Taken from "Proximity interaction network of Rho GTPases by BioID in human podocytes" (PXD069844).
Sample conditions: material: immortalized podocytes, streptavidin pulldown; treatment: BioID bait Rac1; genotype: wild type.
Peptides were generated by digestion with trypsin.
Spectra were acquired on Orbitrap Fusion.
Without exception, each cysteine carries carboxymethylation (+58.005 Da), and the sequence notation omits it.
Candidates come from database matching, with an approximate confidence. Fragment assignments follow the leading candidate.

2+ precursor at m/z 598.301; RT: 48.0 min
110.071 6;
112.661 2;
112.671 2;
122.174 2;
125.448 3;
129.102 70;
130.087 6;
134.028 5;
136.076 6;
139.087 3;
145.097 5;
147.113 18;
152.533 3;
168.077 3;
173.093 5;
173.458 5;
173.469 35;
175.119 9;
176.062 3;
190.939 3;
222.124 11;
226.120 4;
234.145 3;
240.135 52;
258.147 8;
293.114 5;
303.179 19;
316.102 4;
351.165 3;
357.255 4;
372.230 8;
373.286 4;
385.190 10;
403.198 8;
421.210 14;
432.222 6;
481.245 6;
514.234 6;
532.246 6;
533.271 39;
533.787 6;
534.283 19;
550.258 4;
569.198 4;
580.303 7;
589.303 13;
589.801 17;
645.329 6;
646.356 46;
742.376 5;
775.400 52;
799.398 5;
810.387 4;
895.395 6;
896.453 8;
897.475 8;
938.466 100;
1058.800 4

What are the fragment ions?
175.119 y1 | 303.179 y2 | 432.222 y3 | 533.271 y4 | 646.356 y5 | 775.400 y6 | 938.466 y7 | 533.787 y8^2+ | 258.147 b2 | 421.210 b3 | 550.258 b4 | 240.135 b2-18 | 403.198 b3-18 | 532.246 b4-18 | 645.329 b5-18 | 589.303 parent-18^2+ | 293.114 int. YE | 136.076 imm Y | 589.801 parent-18^2+ 13C

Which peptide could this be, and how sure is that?
EKYEITEQR
Match confidence: very strong

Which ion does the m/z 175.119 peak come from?
The ion y1 accounts for m/z 175.119: the last residue (R), charge 1+.

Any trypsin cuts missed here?
1 found, after K2.

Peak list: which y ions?
y1, y2, y3, y4, y5, y6, y7 and y8.

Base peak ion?
m/z 938.466: y7, the last 7 residues (YEITEQR), charge 1+.